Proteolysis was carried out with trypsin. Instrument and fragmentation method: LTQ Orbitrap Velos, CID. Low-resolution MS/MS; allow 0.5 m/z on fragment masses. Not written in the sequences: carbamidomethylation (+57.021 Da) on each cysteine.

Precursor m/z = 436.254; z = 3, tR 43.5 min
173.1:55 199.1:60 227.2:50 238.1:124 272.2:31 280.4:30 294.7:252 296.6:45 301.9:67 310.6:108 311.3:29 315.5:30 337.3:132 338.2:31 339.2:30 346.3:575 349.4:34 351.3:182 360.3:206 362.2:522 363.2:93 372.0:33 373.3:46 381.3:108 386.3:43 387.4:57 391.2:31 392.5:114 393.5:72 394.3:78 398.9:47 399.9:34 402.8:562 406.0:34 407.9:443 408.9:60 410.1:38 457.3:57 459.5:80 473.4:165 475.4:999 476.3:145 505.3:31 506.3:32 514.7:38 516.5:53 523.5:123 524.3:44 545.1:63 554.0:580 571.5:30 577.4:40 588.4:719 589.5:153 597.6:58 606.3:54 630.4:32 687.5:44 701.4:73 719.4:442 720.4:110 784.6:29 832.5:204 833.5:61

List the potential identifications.
SLNHAPVLISQK
Confidence: very high, 99%

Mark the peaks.
362.2 y3, 475.4 y4, 238.1 y4++, 588.4 y5, 294.7 y5++, 687.5 y6, 784.6 y7, 554.0 y10++, 523.5 b5, 310.6 b6++, 719.4 b7, 360.3 b7++, 832.5 b8, 473.4 b9++, 457.3 y4-H2O, 505.3 b5-H2O, 506.3 b5-NH3, 701.4 b7-H2O, 351.3 b7-H2O++, 363.2 y3 13C, 476.3 y4 13C, 524.3 b5 13C, 589.5 y5 13C, 720.4 b7 13C, 833.5 b8 13C

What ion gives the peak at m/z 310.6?
That peak, m/z 310.6, is b6++: the first 6 residues (SLNHAP), charge 2+.

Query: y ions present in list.
y3, y4, y5, y6, y7 and y10.